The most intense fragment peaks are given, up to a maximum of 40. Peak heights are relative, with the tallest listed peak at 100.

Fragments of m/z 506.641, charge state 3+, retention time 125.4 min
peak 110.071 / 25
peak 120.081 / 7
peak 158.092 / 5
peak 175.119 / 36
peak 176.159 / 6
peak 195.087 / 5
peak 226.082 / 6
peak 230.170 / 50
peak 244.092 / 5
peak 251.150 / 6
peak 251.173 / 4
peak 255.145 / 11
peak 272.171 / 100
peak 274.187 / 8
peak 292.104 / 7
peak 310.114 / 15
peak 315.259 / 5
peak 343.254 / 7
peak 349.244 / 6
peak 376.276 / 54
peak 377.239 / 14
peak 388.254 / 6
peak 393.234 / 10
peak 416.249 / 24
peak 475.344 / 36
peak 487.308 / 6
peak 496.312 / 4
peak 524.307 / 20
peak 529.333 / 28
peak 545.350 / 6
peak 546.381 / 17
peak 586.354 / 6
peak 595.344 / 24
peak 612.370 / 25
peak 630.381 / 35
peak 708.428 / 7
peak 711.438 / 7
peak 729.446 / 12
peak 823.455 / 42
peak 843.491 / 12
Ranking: {"[TMT6plex]-WLTVNEAVK[TMT6plex]": "confident, 99%"}
Formula: C65[13C]8H118N14[15N]2O18
Bond coverage: 8 of 8
Species: Sus scrofa
Neutral mass: 1516.901 Da
Order not shown by the fragments: none
Matched peaks: 230.17 [whole tag] | 376.28 [y1] | 388.25 [a1] | 416.25 [b1] | 475.34 [y2] | 529.33 [b2] | 546.38 [y3] | 612.37 [b3-H2O] | 630.38 [b3] | 711.44 [b4-H2O] | 729.45 [b4] | 843.49 [b5]

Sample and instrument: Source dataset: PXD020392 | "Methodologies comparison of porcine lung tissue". The sample is from Sus scrofa domesticus. Sample conditions: material: lung tissue; tmt mix: control and hydrogen sulfide inhalation lung samples; fraction: fraction 4. The digesting enzyme was trypsin. Fragmentation: HCD; instrument: Orbitrap Fusion Lumos.